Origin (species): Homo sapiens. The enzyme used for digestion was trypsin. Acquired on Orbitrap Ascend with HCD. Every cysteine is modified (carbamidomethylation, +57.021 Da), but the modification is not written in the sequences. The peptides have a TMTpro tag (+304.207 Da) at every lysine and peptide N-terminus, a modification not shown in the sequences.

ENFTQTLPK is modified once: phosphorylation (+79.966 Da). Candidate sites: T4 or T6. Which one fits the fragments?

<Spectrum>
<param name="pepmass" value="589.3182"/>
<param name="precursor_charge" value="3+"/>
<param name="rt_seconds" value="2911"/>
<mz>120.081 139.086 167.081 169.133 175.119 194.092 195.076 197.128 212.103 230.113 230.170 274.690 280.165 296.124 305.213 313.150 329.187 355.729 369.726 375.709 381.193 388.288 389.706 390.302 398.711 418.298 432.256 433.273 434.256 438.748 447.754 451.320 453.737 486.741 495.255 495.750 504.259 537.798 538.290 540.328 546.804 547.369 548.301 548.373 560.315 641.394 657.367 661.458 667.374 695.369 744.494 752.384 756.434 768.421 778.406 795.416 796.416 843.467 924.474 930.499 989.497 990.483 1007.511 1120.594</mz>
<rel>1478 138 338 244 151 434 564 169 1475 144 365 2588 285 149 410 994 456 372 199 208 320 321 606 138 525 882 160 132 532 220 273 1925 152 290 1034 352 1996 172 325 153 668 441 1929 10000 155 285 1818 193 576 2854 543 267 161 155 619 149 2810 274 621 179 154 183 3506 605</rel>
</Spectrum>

The site that agrees with b4 at 796.416 and b5 at 924.474 is T6 and not T4. Modified at T6: ENFTQT[+79.9663]LPK.

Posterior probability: 99%
Peak identities:
  120.081 imm F
  212.103 int. TQ-H2O
  230.113 int. TQ
  274.690 y2++
  305.213 cleaved tag
  434.256 b1
  451.320 y1
  548.301 b2
  548.373 y2
  661.458 y3
  667.374 a3
  695.369 b3
  744.494 y4-H3PO4
  768.421 a4
  778.406 b4-H2O
  796.416 b4
  924.474 b5
  1007.511 b6-H3PO4
  1120.594 b7-H3PO4